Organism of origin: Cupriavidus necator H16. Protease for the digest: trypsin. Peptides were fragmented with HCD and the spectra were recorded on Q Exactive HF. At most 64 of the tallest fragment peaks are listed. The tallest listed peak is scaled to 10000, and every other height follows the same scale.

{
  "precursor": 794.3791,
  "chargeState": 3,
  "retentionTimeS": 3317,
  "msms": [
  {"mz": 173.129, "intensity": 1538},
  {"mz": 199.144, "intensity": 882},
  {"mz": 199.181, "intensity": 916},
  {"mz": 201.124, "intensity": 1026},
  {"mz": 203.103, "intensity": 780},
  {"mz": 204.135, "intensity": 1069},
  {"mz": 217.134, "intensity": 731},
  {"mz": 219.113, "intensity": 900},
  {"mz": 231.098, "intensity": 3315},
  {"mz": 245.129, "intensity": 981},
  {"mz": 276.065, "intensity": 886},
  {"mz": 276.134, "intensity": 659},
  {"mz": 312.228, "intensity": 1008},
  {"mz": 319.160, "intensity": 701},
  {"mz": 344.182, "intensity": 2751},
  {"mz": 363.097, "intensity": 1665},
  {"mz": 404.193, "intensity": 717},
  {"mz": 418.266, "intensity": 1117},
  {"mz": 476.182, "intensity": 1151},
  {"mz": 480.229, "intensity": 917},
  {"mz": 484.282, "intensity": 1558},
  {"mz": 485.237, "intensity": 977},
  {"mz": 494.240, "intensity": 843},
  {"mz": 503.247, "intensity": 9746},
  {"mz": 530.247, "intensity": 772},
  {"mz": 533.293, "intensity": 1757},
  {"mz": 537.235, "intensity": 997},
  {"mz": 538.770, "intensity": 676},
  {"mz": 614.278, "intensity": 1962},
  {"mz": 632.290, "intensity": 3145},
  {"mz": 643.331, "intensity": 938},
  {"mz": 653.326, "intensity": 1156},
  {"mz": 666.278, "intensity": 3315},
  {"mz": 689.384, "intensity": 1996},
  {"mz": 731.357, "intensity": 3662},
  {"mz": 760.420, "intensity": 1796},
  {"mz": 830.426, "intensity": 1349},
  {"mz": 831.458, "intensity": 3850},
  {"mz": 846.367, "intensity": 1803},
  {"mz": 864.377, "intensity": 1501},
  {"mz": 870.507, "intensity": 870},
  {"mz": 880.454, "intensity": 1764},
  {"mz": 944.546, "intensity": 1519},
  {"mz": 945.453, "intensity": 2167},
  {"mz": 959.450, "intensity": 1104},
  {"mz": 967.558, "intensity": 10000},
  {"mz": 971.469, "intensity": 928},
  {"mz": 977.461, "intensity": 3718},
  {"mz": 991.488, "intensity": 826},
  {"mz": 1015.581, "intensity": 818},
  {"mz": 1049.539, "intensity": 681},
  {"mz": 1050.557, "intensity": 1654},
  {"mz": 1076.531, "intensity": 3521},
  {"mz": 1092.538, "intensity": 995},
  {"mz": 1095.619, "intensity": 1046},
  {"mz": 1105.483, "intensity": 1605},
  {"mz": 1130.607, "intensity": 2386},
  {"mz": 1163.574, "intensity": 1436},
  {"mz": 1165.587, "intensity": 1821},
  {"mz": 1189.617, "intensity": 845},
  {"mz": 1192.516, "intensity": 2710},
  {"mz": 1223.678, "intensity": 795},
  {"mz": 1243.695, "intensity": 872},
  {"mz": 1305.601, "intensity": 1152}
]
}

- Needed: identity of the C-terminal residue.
  Lysine, symbol K.

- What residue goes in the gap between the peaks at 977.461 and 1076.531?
  Gap of 99.070 observed, consistent with residue mass 99.068 for valine (V).

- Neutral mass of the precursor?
  By the relation M = (m/z − 1.00728) × 3, M is 2380.115 Da.

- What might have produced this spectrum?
  PFYEEPTLVLSC[+57.0215]DVVEPSDGK
Estimated probability: 0.99
Lower-ranked matches: none

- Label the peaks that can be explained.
  204.135 y2, 319.160 y3, 503.247 y5, 632.290 y6, 731.357 y7, 830.426 y8, 945.453 y9, 1105.483 y10, 1192.516 y11, 1305.601 y12, 245.129 b2, 537.235 b4, 666.278 b5, 864.377 b7, 977.461 b8, 1076.531 b9, 1189.617 b10, 485.237 y5-H2O, 614.278 y6-H2O, 846.367 b7-H2O, 959.450 b8-H2O, 217.134 a2, 173.129 int LS-CO, 199.144 int VV, 201.124 int LS, 276.065 int C[+57.0215]D, 363.097 int SC[+57.0215]D, 476.182 int LSC[+57.0215]D

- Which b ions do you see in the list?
  b2, b4, b5, b7, b8, b9 and b10.

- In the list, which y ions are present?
  y2, y3, y5, y6, y7, y8, y9, y10, y11 and y12.